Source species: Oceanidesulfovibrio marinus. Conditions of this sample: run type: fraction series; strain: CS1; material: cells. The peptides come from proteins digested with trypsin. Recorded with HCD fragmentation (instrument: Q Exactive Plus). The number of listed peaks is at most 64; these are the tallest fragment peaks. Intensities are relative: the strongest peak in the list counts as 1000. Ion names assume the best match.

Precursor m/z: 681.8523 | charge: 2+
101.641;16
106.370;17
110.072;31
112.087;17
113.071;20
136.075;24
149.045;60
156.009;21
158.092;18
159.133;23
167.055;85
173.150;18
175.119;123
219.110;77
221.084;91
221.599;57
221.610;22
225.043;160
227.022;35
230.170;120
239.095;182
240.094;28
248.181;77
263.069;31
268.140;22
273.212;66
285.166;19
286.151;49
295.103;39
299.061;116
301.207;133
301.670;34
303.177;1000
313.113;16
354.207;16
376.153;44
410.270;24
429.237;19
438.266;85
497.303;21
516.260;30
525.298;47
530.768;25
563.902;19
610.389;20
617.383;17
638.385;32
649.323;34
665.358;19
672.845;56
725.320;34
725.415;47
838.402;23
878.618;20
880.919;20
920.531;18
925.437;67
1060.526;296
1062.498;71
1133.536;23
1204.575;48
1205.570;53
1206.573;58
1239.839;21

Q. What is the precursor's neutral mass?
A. Multiplying (m/z − 1.00728) by 2 gives a neutral mass of 1361.690 Da.

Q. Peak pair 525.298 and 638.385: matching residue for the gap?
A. The separation is 113.087, consistent with leucine or isoleucine (L/I) at residue mass 113.084.

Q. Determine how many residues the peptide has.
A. Residues: 10.

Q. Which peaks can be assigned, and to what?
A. y(2)+ at 303.177; b(8)+ at 1060.526; b(1)+ at 301.207; y(1)+ at 175.119; tag ion at 230.170; b(2)+ at 438.266; y(9)+ at 1062.498; y(8)+ at 925.437; a(1)+ at 273.212; precursor-H2O++ at 672.845; y(2)-NH3+ at 286.151; b(3)+ at 525.298; b(5)+ at 725.415; y(6)+ at 725.320; b(4)+ at 638.385; immonium H at 110.072; b(8)++ at 530.768; a(2)+ at 410.270; immonium Y at 136.075; y(7)+ at 838.402; a(3)+ at 497.303; a(4)+ at 610.389; y(2)-H2O+ at 285.166; y(1)-NH3+ at 158.092; immonium R-NH3 at 112.087; b(5)-H2O++ at 354.207

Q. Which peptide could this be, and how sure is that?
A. (+229.16)-AHSLSYGDQR (prob. 99%)

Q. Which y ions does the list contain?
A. y1, y2, y6, y7, y8 and y9.

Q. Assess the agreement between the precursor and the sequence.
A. A theoretical m/z of 681.8518 puts the error at +0.7 ppm.

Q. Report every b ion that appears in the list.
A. b1, b2, b3, b4, b5 and b8.